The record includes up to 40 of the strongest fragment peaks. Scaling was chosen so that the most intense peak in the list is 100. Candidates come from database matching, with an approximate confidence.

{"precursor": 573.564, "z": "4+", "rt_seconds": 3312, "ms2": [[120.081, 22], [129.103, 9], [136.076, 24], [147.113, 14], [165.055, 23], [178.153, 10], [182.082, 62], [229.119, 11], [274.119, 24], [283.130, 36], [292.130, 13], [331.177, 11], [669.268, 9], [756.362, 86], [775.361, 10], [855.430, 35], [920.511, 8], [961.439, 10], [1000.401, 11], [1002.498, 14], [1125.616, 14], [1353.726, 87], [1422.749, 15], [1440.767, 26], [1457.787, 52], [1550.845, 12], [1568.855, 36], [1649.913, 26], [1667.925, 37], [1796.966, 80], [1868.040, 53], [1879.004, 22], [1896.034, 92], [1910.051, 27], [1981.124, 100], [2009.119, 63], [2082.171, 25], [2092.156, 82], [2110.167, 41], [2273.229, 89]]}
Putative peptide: KRRDQIQAELDSKVEVLTY (0.99)
Mods: none
Chemical formula: C99H167N29O33
Intensity explained: 67%
Bonds covered: 9 of 18
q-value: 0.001
Organism: Homo sapiens
Observed mass: 2290.227 Da
Explained peaks:
  182.082 y1+
  283.130 y2+
  1125.616 b9+
  1353.726 b11+
  1440.767 b12+
  1568.855 b13+
  1667.925 b14+
  1796.966 b15+
  1896.034 b16+
  2009.119 b17+
  2110.167 b18+
  920.511 y8-H2O+
  1422.749 b12-H2O+
  1550.845 b13-H2O+
  1649.913 b14-H2O+
  1879.004 b16-NH3+
  2092.156 b18-H2O+
  1868.040 a16+
  1981.124 a17+
  2082.171 a18+
  229.119 int. LD
  136.076 Imm-Y

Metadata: The biological material was derived from Homo sapiens. HLA-I immunoprecipitation with W6/32 antibody, peptides eluted in 10% acetic acid, fractionated by RP-HPLC (odd/even pools), analysed on Ultimate 3000 RSLCnano with Fusion Lumos, C18 column, DDA, label-free. Sample details: strain: ECN90 beta-cell line; material: pancreatic beta cells; treatment: interferon-alpha; fraction: odd HPLC fractions pool. The samples were not digested with a protease.